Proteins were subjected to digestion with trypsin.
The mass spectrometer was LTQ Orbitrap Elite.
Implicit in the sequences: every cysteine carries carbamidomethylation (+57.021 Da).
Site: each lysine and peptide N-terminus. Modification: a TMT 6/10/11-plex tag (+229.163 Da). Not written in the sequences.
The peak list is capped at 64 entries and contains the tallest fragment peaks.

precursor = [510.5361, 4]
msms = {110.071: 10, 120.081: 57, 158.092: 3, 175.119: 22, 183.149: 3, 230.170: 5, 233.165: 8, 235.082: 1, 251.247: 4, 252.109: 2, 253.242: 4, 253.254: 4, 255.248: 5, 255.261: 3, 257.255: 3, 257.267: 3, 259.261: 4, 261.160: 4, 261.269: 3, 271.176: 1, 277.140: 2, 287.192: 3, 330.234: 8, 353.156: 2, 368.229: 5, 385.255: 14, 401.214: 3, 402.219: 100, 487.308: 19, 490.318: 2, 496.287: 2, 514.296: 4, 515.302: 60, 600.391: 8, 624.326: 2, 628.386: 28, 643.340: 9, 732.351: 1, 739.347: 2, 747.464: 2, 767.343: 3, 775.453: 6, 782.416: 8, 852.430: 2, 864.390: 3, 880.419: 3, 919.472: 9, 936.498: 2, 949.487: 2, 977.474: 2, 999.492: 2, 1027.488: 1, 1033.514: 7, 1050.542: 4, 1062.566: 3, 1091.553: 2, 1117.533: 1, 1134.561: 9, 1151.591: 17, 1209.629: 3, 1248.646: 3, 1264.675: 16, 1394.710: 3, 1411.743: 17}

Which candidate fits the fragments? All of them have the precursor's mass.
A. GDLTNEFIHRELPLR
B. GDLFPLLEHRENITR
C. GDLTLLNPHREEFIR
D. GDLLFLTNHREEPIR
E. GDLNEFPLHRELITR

Best fit: D

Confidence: very high, 99%
Interpreted peaks: 175.119: y(1), 385.255: y(3), 514.296: y(4), 643.340: y(5), 936.498: y(7), 1050.542: y(8), 1151.591: y(9), 1264.675: y(10), 1411.743: y(11), 287.192: b(1), 402.219: b(2), 515.302: b(3), 628.386: b(4), 775.453: b(5), 158.092: y(1)-NH3, 271.176: y(2)-NH3, 368.229: y(3)-NH3, 496.287: y(4)-H2O, 782.416: y(6)-NH3, 919.472: y(7)-NH3, 1033.514: y(8)-NH3, 1134.561: y(9)-NH3, 624.326: y(10)-NH3++, 1394.710: y(11)-NH3, 487.308: a(3), 600.391: a(4), 747.464: a(5), 233.165: int(LF-CO), 252.109: int(NH), 261.160: int(LF), 353.156: int(TNH), 110.071: imm(H), 120.081: imm(F), 230.170: whole tag